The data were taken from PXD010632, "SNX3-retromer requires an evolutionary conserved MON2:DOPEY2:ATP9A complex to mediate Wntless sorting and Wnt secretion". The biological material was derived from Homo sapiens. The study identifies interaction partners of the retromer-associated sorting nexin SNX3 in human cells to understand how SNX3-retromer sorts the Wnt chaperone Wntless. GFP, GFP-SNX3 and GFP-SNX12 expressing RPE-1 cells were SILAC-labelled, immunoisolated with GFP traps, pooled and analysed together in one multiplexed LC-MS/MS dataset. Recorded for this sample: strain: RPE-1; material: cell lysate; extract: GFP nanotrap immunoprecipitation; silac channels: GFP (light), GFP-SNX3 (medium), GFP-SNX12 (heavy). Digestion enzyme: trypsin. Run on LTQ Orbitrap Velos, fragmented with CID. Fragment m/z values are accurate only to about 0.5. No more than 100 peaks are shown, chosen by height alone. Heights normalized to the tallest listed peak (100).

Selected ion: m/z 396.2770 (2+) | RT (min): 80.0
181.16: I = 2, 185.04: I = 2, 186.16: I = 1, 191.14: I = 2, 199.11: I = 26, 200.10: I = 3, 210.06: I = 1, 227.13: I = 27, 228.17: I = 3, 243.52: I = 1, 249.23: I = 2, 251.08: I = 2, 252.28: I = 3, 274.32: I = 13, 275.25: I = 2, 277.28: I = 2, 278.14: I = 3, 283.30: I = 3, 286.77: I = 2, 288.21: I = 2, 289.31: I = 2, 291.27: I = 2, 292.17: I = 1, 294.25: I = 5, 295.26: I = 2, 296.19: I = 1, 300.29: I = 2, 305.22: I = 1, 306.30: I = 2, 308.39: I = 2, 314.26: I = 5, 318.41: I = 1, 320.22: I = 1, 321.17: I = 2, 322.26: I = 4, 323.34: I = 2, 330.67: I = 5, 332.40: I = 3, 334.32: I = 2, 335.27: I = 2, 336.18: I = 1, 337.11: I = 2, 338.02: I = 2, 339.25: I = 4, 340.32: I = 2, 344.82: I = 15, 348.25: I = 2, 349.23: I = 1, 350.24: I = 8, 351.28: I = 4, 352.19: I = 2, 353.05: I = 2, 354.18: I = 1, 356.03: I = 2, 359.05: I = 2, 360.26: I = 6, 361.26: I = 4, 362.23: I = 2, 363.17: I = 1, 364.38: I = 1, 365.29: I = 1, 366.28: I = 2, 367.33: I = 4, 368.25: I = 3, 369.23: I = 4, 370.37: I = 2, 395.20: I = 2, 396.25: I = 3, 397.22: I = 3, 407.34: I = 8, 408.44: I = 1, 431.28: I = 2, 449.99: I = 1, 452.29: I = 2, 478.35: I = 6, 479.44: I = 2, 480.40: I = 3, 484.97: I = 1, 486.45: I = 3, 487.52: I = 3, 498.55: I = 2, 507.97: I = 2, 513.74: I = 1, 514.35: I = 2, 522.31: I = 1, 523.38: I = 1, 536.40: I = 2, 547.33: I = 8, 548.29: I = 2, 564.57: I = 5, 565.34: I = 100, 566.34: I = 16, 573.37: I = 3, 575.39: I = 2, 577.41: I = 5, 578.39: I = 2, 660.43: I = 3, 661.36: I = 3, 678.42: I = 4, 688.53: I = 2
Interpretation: LLSAILR[Label:13C(6)] - 0.70 or IISAILR[Label:13C(6)] - 0.25
Observed mass: 790.539 Da
Fragment annotation (best match): [(181.16, "y_1"), (199.11, "a_2"), (227.13, "b_2"), (274.32, "y_5-H2O²⁺"), (294.25, "y_2"), (314.26, "b_3"), (367.33, "b_4-H2O"), (407.34, "y_3"), (408.44, "y_3 iso1"), (478.35, "y_4"), (479.44, "y_4 iso1"), (480.40, "b_5-H2O"), (547.33, "y_5-H2O"), (548.29, "y_5-H2O iso1"), (565.34, "y_5"), (566.34, "y_5 iso1"), (660.43, "y_6-H2O"), (678.42, "y_6")]